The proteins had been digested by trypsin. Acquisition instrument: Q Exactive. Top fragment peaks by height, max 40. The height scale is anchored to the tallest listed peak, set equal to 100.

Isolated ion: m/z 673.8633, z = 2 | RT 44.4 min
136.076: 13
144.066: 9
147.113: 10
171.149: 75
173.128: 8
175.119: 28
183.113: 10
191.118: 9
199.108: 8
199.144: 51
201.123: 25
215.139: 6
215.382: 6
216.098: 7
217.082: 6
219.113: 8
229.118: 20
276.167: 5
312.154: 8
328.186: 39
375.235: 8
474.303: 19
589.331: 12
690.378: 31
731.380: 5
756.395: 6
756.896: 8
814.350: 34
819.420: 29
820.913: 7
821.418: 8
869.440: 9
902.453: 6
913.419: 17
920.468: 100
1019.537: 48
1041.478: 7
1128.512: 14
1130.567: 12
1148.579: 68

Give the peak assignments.
175.12 = y(1), 276.17 = y(2), 375.24 = y(3), 474.30 = y(4), 589.33 = y(5), 690.38 = y(6), 819.42 = y(7), 920.47 = y(8), 1019.54 = y(9), 1148.58 = y(10), 199.14 = b(2), 328.19 = b(3), 902.45 = y(8)-H2O, 1130.57 = y(10)-H2O, 171.15 = a(2), 173.13 = internal VT-CO, 183.11 = internal VT-H2O, 201.12 = internal VT, 217.08 = internal TD, 229.12 = internal VE

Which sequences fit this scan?
1. VVEVTETDVVTR 99%

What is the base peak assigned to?
At m/z 920.468: y(8), corresponding to the last 8 residues (TETDVVTR), charge 1+.

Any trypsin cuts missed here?
No, none.

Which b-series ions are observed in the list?
b2 and b3.

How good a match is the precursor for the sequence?
+2.3 ppm, based on a calculated m/z of 673.8617.